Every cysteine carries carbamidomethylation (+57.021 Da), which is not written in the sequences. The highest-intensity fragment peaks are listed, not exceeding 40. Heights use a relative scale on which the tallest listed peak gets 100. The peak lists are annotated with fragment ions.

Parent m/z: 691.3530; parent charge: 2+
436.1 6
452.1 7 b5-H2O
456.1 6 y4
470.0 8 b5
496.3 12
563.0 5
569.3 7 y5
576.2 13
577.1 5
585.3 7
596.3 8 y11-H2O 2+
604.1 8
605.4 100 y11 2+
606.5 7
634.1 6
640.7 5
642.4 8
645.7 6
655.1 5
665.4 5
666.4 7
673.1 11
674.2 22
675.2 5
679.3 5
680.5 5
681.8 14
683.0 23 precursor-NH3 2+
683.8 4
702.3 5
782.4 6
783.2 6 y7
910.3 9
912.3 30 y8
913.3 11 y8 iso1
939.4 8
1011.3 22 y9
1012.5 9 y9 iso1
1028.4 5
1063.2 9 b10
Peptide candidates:
1) GN[Deamidated]PTVEVDLHTAK [95%]
PTMs: deamidation on N2; Monoisotopic mass: 1380.6885 Da; Matched intensity: 54%; Bonds covered: 7 of 12; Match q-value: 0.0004; Neutral mass: 1380.691 Da

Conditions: Proteins were cut into peptides with trypsin. Ions fragmented via CID. Fragments were measured at unit resolution, so match them within 0.5 m/z.